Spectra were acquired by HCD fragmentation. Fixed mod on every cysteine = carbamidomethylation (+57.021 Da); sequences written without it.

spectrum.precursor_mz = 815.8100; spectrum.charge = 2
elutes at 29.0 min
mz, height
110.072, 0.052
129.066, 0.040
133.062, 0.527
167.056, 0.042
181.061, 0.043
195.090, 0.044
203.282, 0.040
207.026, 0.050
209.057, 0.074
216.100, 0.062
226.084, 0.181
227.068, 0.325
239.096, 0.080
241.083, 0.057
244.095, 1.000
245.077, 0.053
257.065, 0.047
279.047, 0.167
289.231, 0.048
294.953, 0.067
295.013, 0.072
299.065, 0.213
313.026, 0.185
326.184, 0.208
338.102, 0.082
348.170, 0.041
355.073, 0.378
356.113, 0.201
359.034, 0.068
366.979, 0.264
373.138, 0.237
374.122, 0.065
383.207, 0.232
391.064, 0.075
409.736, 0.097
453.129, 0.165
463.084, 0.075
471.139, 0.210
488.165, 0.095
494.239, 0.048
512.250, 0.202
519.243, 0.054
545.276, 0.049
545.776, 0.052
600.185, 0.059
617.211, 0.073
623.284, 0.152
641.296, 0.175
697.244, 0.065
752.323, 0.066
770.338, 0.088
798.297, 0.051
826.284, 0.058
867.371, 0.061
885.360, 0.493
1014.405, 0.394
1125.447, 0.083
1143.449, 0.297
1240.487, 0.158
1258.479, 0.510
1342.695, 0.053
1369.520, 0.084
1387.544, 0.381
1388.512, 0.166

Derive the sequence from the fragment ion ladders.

A neutral mass of 1629.605 Da follows from the precursor at m/z 815.8100 with charge 2+.

y series | from C-terminus | start H2O + H+ (19.018):
y ion 326.184: +307.166 = residues left unassigned
y ion 383.207: +57.023 = G
y ion 512.250: +129.043 = E
y ion 641.296: +129.046 = E
y ion 770.338: +129.042 = E
y ion 885.360: +115.022 = D
y ion 1014.405: +129.045 = E
y ion 1143.449: +129.044 = E
y ion 1258.479: +115.030 = D
Going from the last y ion to the whole peptide (MH+): 372.13 = residues left unassigned

Here is the b series, read from the N-terminus and starting from a proton (1.007):
b2 244.095: +243.088 = a gap that fits D + Q, or E + N, or G + W (order open)
b3 373.138: +129.043 = E
b4 488.165: +115.027 = D
b5 617.211: +129.046 = E

From these steps alone: [243.088]EDEEDEEEG[307.166].

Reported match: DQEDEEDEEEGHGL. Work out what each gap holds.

243.088 = DQ (calculated 243.086)
307.166 = HGL (calculated 307.164)
Whole peptide: calculated 1629.591 Da, measured 1629.605.

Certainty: 0.99
Fragment ions:
110.072 → H immonium
195.090 → int(GH)
216.100 → a2
226.084 → b2-H2O
227.068 → b2-NH3
244.095 → b2
245.077 → int(ED)
326.184 → y3
356.113 → b3-NH3
373.138 → b3
374.122 → int(EDE)
383.207 → y4
471.139 → b4-NH3
488.165 → b4
494.239 → y5-H2O
512.250 → y5
600.185 → b5-NH3
617.211 → b5
623.284 → y6-H2O
641.296 → y6
752.323 → y7-H2O
770.338 → y7
885.360 → y8
1014.405 → y9
1125.447 → y10-H2O
1143.449 → y10
1258.479 → y11
1369.520 → y12-H2O